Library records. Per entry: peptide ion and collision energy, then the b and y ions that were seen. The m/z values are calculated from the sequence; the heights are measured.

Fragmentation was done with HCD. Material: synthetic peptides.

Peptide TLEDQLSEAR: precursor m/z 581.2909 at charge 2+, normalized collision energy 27
> "175.119","36" y1
> "215.139","568" b2
> "246.156","103" y2
> "344.182","95" b3
> "352.190","13" y6^2+
> "375.199","77" y3
> "409.704","5" y7^2+
> "459.209","47" b4
> "462.231","349" y4
> "474.225","47" y8^2+
> "530.767","64" y9^2+
> "575.315","236" y5
> "587.267","38" b5
> "700.351","32" b6
> "703.373","170" y6
> "787.383","5" b7
> "818.400","408" y7
> "916.426","4" b8
> "947.443","1000" y8
> "987.463","3" b9
> "1060.527","16" y9

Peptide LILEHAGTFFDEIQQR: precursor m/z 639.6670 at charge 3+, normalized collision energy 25
> "175.119","141" y1
> "216.122","33" y3^2+
> "227.175","496" b2
> "272.664","74" y4^2+
> "303.178","248" y2
> "337.185","26" y5^2+
> "340.259","35" b3
> "394.698","80" y6^2+
> "418.237","25" b8^2+
> "431.236","771" y3
> "468.233","236" y7^2+
> "491.771","56" b9^2+
> "541.767","50" y8^2+
> "544.320","511" y4
> "565.306","50" b10^2+
> "592.291","8" y9^2+
> "606.361","30" b5
> "622.819","197" b11^2+
> "673.363","400" y5
> "677.398","47" b6
> "687.340","164" b12^2+
> "724.849","97" y12^2+
> "734.420","41" b7
> "788.390","729" y6
> "835.467","186" b8
> "845.913","1000" y14^2+
> "871.941","11" b15^2+
> "902.455","105" y15^2+
> "935.458","230" y7
> "982.536","271" b9
> "1082.526","27" y8
> "1129.604","58" b10
> "1240.596","34" y10
> "1244.631","61" b11
> "1311.633","23" y11
> "1373.674","126" b12

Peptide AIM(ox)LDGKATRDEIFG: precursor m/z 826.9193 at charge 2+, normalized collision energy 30
> "185.128","390" b2
> "223.108","355" y2
> "332.164","1000" b3
> "445.248","113" b4
> "547.285","54" y10^2+
> "560.275","110" b5
> "594.806","151" b11^2+
> "604.799","65" y11^2+
> "659.327","648" b12^2+
> "661.341","96" y12^2+
> "715.869","386" b13^2+
> "734.859","542" y13^2+
> "736.362","89" y6
> "789.403","208" b14^2+
> "791.401","95" y14^2+
> "816.428","48" b8
> "837.410","225" y7
> "908.447","522" y8
> "1036.542","138" y9
> "1093.564","668" y10
> "1208.591","538" y11
> "1317.647","58" b12
> "1321.675","333" y12
> "1430.731","63" b13
> "1468.710","63" y13

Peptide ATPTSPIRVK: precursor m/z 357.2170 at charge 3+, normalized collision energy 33
> "147.113","933" y1
> "173.092","389" b2
> "246.181","67" y2
> "306.713","474" y5^2+
> "350.229","181" y6^2+
> "402.282","103" y3
> "515.366","191" y4
> "612.419","1000" y5
> "699.451","920" y6
> "800.499","866" y7

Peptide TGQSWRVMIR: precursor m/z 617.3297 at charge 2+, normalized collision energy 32
> "159.076","124" b2
> "175.119","1000" y1
> "287.135","102" b3
> "288.203","78" y2
> "374.167","64" b4
> "419.243","156" y3
> "430.750","43" y6^2+
> "474.266","45" y7^2+
> "518.312","175" y4
> "530.274","78" b9^2+
> "538.295","26" y8^2+
> "566.806","68" y9^2+
> "716.347","99" b6
> "815.416","68" b7
> "946.456","196" b8
> "1059.540","336" b9

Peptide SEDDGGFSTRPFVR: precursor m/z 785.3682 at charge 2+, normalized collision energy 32
> "175.119","228" y1
> "217.082","64" b2
> "274.187","14" y2
> "332.109","28" b3
> "447.136","16" b4
> "518.309","191" y4
> "533.793","24" y9^2+
> "561.179","12" b6
> "562.304","1000" y10^2+
> "619.817","573" y11^2+
> "677.331","234" y12^2+
> "708.247","14" b7
> "1052.428","68" b10
> "1123.601","10" y10
> "1395.618","56" b13

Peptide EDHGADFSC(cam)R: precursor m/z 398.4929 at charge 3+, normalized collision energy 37
> "175.119","751" y1
> "335.150","652" y2
> "422.182","1000" y3
> "439.157","117" b4
> "569.250","183" y4
> "625.221","154" b6

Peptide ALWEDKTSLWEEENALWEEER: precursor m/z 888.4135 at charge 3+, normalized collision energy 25
> "175.119","81" y1
> "185.128","100" b2
> "304.162","120" y2
> "371.208","70" b3
> "374.667","18" y5^2+
> "431.209","31" y6^2+
> "433.204","187" y3
> "500.250","66" b4
> "523.749","35" y8^2+
> "562.247","485" y4
> "588.270","41" y9^2+
> "615.277","51" b5
> "615.811","64" b10^2+
> "652.791","74" y10^2+
> "680.333","86" b11^2+
> "717.313","45" y11^2+
> "743.372","37" b6
> "744.854","74" b12^2+
> "748.326","1000" y5
> "809.375","91" b13^2+
> "810.352","117" y12^2+
> "844.420","94" b7
> "861.410","645" y6
> "866.397","98" b14^2+
> "866.894","92" y13^2+
> "901.915","525" b15^2+
> "931.452","53" b8
> "932.447","302" y7
> "958.457","36" b16^2+
> "1044.536","244" b9
> "1046.490","396" y8
> "1051.497","35" b17^2+
> "1082.495","40" y17^2+
> "1147.016","49" y18^2+
> "1175.533","184" y9
> "1230.615","164" b10
> "1240.056","116" y19^2+
> "1304.575","176" y10
> "1359.658","95" b11
> "1433.618","106" y11
> "1488.701","23" b12
> "1617.743","19" b13

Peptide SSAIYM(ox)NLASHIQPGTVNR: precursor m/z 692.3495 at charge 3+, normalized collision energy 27
> "175.071","56" b2
> "175.119","17" y1
> "246.108","348" b3
> "289.162","10" y2
> "322.180","66" y6^2+
> "359.193","154" b4
> "388.230","9" y3
> "511.281","38" y9^2+
> "522.256","29" b5
> "546.299","26" y5
> "554.797","65" y10^2+
> "590.315","135" y11^2+
> "596.277","12" b11^2+
> "643.352","417" y6
> "646.857","52" y12^2+
> "669.291","15" b6
> "703.879","253" y13^2+
> "716.848","20" b13^2+
> "771.411","128" y7
> "777.396","372" y14^2+
> "858.928","1000" y15^2+
> "884.495","68" y8
> "896.418","15" b8
> "915.470","172" y16^2+
> "950.989","94" y17^2+
> "1021.554","38" y9
> "1108.586","37" y10
> "1179.623","29" y11
> "1406.750","10" y13

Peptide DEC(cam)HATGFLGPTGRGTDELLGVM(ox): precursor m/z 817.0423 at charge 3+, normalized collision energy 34
> "166.053","1000" y1
> "245.077","47" b2
> "265.122","150" y2
> "322.143","105" y3
> "405.107","31" b3
> "435.227","48" y4
> "542.166","153" b4
> "613.203","140" b5
> "677.354","21" y6
> "714.251","55" b6
> "771.273","42" b7
> "829.373","53" b16^2+
> "886.886","116" b17^2+
> "918.341","64" b8
> "951.408","332" b18^2+
> "1007.950","170" b19^2+
> "1031.425","45" b9
> "1064.492","60" b20^2+
> "1088.447","26" b10
> "1093.003","91" b21^2+

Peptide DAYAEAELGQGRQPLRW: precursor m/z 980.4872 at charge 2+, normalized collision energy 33
> "187.071","40" b2
> "205.097","11" y1
> "350.135","239" b3
> "361.198","48" y2
> "421.172","121" b4
> "474.282","7" y3
> "549.302","31" y9^2+
> "550.214","89" b5
> "571.335","155" y4
> "605.844","238" y10^2+
> "621.251","75" b6
> "670.365","29" y11^2+
> "699.394","75" y5
> "705.884","231" y12^2+
> "750.294","57" b7
> "770.405","27" y13^2+
> "805.924","26" y14^2+
> "863.378","20" b8
> "878.442","123" b16^2+
> "887.455","1000" y15^2+
> "920.400","12" b9
> "922.974","543" y16^2+
> "1097.596","15" y9
> "1261.581","33" b12
> "1389.639","12" b13

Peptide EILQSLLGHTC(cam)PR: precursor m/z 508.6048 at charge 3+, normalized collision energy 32
> "175.119","92" y1
> "243.134","218" b2
> "272.172","162" y2
> "335.658","232" y5^2+
> "356.218","19" b3
> "364.169","307" y6^2+
> "420.711","444" y7^2+
> "432.202","180" y3
> "477.253","163" y8^2+
> "520.769","1000" y9^2+
> "533.250","353" y4
> "584.798","300" y10^2+
> "641.340","487" y11^2+
> "670.309","248" y5
> "727.330","924" y6
> "840.414","436" y7
> "953.499","79" y8
> "1040.531","223" y9

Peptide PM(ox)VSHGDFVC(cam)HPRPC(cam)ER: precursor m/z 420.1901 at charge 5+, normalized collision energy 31
> "175.119","117" y1
> "245.095","46" b2
> "272.138","20" y6^3+
> "281.126","19" y4^2+
> "284.631","55" b5^2+
> "304.162","24" y2
> "313.142","14" b6^2+
> "317.824","38" y7^3+
> "344.164","22" b3
> "359.177","14" y5^2+
> "370.655","174" b7^2+
> "404.190","32" y9^3+
> "407.703","1000" y6^2+
> "431.196","55" b4
> "444.189","107" b8^2+
> "453.213","57" y10^3+
> "476.233","268" y7^2+
> "493.724","17" b9^2+
> "510.563","56" y12^3+
> "545.250","18" b14^3+
> "556.248","459" y8^2+
> "556.249","459" y13^3+
> "561.245","125" y4
> "585.260","77" y14^3+
> "605.782","149" y9^2+
> "618.283","21" y15^3+
> "679.316","84" y10^2+
> "736.830","18" y11^2+
> "740.303","22" b7
> "765.340","94" y12^2+
> "887.372","17" b8
> "986.440","22" b9

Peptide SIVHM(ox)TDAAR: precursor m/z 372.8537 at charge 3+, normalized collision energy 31
> "175.119","304" y1
> "201.123","224" b2
> "246.156","89" y2
> "317.193","538" y3
> "400.684","66" b7^2+
> "409.185","1000" y7^2+
> "432.220","252" y4
> "458.719","425" y8^2+
> "515.261","60" y9^2+
> "533.268","530" y5
> "680.303","659" y6
> "817.362","55" y7